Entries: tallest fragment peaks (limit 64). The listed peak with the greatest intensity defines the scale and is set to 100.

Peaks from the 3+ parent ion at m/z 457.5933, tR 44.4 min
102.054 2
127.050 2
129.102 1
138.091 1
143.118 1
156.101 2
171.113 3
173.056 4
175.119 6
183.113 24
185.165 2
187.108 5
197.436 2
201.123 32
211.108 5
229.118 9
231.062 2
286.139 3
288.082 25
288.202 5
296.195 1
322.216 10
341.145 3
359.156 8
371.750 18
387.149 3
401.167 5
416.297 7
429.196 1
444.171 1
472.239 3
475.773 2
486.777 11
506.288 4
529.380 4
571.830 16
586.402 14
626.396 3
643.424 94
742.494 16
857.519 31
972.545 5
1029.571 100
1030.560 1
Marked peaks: 102.054 a1 | 143.118 internal IG-CO | 171.113 internal IG | 173.056 internal GD | 175.119 y1 | 201.123 a2 | 211.108 b2-H2O | 229.118 b2 | 231.062 internal DD | 286.139 internal IGD | 288.082 internal GDD | 288.202 y2 | 322.216 y6 2+ | 371.750 y7 2+ | 387.149 internal GDDV | 401.167 internal IGDD | 416.297 y3 | 486.777 y9 2+ | 506.288 y10-H2O 2+ | 529.380 y4 | 571.830 y11 2+ | 586.402 y5 | 626.396 y6-NH3 | 643.424 y6 | 742.494 y7 | 857.519 y8 | 972.545 y9 | 1029.571 y10
Top hit: EVIGDDVGGLKLR
Confidence: confident
Modified residues: none
Molecular formula: C59H103N17O20
Calculated mass: 1369.7565 Da
Explained intensity: 88%
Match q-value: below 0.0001
Residues whose order the peaks leave open: E1-V2

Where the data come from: Sampled organism(s): Sordaria macrospora. Recorded for this sample: strain: R19027 (wild type); genotype: wild type; genome: PRJNA391581; material: mycelium; time: 7 days; medium: BMM liquid medium; method: trypsin digestion, pH 8. The peptides result from digestion with trypsin.